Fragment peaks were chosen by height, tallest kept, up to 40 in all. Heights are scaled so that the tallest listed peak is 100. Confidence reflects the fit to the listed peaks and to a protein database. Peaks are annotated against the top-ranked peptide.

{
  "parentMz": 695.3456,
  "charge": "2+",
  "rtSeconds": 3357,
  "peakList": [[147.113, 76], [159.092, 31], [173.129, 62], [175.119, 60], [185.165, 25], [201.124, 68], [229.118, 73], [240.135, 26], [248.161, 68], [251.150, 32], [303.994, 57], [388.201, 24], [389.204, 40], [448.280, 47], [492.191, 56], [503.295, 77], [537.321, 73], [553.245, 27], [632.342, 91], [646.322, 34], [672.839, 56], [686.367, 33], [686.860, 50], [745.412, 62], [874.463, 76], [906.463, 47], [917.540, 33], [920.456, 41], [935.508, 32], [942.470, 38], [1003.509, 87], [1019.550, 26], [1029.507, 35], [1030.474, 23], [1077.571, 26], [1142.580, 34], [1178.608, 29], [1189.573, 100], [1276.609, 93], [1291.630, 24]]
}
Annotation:
m/z 175.12: y(1) +R
m/z 503.30: y(4) +SLQ
m/z 632.34: y(5) +E
m/z 874.46: y(7) +EL
m/z 1003.51: y(8) +E
m/z 1189.57: y(10) +GE
m/z 1276.61: y(11) +S
m/z 201.12: b(2) +IS
m/z 240.14: b(3)-H2O
m/z 173.13: a(2)
Call: ISGEEELESLQR
Probability: 0.99
Modifications: none
Theoretical neutral mass: 1388.6783 Da
Share of listed intensity explained: 37%
Cleavages seen: 7 of 11
Protein match: Rho GTPase activating protein 25 (ARHGAP25, F6R1C7)
Protein positions: 565-576
Organism: Bos taurus

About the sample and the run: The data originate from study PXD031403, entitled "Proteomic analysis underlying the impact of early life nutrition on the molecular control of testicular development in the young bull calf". In terms of species, the sample is from Bos taurus. Sample conditions: material: testes parenchyma. Proteins were digested with trypsin. The instrument was Q Exactive, and the fragmentation method was HCD.